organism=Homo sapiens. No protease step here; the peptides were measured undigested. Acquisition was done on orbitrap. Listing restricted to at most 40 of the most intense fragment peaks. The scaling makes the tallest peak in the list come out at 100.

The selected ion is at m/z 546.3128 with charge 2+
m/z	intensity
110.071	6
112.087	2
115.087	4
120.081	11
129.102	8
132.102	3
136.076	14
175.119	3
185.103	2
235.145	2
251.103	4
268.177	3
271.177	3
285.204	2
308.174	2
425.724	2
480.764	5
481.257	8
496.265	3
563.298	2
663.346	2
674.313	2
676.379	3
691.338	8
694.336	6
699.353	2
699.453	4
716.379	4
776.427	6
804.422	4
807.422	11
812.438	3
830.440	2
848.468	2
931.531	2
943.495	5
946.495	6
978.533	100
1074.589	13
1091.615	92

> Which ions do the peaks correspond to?
y1 +L (132.102) | y6 (676.379) | y7 +M (807.422) | b2 +KR (285.204) | b6 (691.338) | b7 +I (804.422) | b8^2 +R (480.764) | y2-NH3 (271.177) | y8-NH3 (946.495) | b2-NH3 (268.177) | b6-NH3 (674.313) | b8-NH3 (943.495) | a6 (663.346) | a7 (776.427) | precursor (1091.615) | imm. R-NH3 (112.087)

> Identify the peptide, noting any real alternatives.
KRMSGMIRL (near certain)

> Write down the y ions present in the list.
y1, y6 and y7.

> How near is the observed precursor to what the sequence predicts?
m/z calculated: 546.3124. Resulting error: +0.6 ppm.